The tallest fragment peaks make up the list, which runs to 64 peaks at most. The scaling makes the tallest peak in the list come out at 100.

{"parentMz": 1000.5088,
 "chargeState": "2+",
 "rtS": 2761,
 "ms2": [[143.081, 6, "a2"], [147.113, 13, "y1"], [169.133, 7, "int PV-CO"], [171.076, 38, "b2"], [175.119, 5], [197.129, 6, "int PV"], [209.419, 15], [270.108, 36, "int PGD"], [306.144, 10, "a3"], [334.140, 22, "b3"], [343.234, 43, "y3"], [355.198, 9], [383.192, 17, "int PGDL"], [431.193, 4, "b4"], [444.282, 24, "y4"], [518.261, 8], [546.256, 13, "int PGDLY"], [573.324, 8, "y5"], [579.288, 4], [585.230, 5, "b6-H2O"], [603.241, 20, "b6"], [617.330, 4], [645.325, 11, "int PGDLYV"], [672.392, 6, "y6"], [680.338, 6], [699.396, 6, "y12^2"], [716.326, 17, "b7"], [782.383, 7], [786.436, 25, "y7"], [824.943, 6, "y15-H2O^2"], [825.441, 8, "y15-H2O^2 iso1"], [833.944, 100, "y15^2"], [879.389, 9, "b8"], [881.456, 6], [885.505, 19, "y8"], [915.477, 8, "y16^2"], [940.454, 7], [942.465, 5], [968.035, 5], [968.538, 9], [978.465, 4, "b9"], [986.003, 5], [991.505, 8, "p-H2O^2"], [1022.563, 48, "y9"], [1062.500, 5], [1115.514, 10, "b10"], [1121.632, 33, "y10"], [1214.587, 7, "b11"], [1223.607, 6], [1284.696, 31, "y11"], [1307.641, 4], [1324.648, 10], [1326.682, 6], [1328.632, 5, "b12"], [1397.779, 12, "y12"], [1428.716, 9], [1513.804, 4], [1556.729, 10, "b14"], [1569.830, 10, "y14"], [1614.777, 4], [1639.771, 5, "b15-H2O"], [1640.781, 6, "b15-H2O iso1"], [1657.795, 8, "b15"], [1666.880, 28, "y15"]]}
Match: (+26)-SGYPGDLYVHVNVETPVK
Certainty: 0.70
Measured neutral mass: 1999.003 Da

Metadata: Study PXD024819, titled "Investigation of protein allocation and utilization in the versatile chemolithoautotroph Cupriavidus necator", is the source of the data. Sampled organism(s): Cupriavidus necator H16. The sample: strain: H16 (DSM 428); genome: GCA_000009285.2; material: whole cells; setting: chemostat steady state; medium: minimal medium, ammonium limitation (fructose carbon source); dilution rate: 0.20 per hour. The proteins were cleaved with trypsin. The mass spectrometer used was Q Exactive HF, with HCD as the fragmentation method.